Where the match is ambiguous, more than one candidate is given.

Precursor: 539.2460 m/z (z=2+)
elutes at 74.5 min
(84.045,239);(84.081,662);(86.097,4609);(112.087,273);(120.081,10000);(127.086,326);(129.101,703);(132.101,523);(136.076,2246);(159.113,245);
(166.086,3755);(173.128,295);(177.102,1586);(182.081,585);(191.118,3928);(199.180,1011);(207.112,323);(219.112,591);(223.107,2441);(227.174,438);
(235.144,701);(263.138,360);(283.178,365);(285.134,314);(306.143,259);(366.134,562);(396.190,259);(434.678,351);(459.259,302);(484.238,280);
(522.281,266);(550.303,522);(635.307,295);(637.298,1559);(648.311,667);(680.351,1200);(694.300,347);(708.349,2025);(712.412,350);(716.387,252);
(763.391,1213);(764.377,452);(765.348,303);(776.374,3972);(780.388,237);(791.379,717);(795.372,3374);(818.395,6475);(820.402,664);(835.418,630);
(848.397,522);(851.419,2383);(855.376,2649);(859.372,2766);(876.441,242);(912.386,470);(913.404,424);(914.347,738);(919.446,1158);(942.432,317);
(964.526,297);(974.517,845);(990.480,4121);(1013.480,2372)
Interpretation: AFFRDAM[+15.9949]GF (prob. 99%)
Modifications: oxidation on M7; Elemental formula: C50H68N12O13S; Theoretical neutral mass: 1076.4750 Da; Share of listed intensity explained: 45%; Bond coverage: 6 of 8; Precursor neutral mass: 1076.477 Da; Stretches of unproven order: A1-F2, F3-R4
Ions assigned: Imm-R-NH3 112.087, Imm-F 120.081, y1 166.086, a2 191.118, b2 219.112, y2 223.107, y3-CH4SO 306.143, b4 522.281, b5 637.298, y6-CH4SO 648.311, a6 680.351, y6-H2O 694.300, b6 708.349, b7-CH4SO 791.379, y7-CH4SO 795.372, b7 855.376, y7 859.372, b8 912.386

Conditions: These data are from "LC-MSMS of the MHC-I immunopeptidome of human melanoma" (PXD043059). The origin of the sample is Homo sapiens. Sample conditions: extract: MHC class I immunoprecipitated peptides. No protease digestion was performed before the peptides were measured. The data come from orbitrap.